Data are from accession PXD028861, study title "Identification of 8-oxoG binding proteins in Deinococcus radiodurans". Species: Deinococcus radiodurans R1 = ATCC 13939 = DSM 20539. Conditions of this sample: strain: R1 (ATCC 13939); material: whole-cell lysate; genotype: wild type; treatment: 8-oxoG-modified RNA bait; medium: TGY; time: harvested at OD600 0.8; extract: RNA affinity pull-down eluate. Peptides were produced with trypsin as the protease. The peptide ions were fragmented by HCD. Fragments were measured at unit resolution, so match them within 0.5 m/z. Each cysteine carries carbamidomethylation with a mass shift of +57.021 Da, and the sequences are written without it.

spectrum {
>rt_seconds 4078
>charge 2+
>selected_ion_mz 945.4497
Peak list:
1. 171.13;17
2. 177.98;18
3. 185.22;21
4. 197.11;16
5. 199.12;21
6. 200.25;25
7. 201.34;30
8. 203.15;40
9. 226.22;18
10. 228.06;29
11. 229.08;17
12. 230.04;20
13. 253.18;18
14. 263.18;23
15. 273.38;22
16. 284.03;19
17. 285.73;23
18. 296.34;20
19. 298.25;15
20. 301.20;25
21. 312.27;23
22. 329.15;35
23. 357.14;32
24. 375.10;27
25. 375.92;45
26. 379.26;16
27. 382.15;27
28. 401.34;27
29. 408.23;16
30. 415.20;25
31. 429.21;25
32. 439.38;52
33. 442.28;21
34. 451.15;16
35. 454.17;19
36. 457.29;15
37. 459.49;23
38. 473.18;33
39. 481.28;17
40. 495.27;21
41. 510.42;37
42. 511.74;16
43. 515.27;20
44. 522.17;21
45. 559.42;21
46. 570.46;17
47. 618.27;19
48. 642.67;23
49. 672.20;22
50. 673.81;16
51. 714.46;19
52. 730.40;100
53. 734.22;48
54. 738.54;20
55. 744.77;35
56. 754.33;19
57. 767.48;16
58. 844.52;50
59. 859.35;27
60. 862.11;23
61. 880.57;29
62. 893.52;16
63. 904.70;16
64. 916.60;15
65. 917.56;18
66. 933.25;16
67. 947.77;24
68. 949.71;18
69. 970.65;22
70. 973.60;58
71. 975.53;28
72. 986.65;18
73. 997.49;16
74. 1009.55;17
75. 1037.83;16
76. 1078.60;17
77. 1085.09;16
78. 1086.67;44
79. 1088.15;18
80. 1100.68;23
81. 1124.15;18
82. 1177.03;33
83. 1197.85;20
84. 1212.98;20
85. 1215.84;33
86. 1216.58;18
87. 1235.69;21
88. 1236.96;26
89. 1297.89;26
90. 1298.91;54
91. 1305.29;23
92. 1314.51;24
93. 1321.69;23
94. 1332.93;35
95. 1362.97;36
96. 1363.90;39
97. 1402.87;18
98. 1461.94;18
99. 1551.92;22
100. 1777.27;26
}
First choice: LSEVVM[+15.9949]ELENPQQSDR
Match confidence: confident, 99%
Could also be: none
Elemental formula: C77H128N22O31S
Theoretical neutral mass: 1888.8837 Da
Backbone bonds with an ion: 8 of 15
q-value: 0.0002
Protein's organism: Deinococcus radiodurans
Neutral mass: 1888.885 Da
Peak annotations:
b2+: 201.34
b3-H2O+: 312.27
a4+: 401.34
b4+: 429.21
b5-H2O+: 510.42
y6+: 730.40
y7+: 844.52
b8+: 917.56
y8+: 973.60
y9+: 1086.67
y10+: 1215.84
y11+: 1362.97
y11+ iso1: 1363.90
y12+: 1461.94